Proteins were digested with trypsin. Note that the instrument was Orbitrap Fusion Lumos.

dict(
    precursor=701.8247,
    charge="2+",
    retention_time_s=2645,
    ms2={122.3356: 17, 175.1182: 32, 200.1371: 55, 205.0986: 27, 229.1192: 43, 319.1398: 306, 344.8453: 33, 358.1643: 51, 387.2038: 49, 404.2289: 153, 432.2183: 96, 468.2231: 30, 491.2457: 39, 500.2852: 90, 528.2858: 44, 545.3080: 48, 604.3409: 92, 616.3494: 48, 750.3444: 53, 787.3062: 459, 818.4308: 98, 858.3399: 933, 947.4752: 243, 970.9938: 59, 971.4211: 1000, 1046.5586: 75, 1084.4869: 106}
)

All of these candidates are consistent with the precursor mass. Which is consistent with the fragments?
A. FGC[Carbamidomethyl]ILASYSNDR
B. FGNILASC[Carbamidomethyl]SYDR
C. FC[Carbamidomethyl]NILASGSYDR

Result: B, FGNILASC[Carbamidomethyl]SYDR. Count the b and y ions that match: 2 for A, 9 for B and 2 for C.

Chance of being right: 99%
Annotated peaks: 175.12 = y1; 205.10 = b2; 319.14 = b3; 404.23 = a4; 432.22 = b4; 528.29 = b5-NH3; 545.31 = b5; 616.35 = b6; 787.31 = y6; 858.34 = y7; 971.42 = y8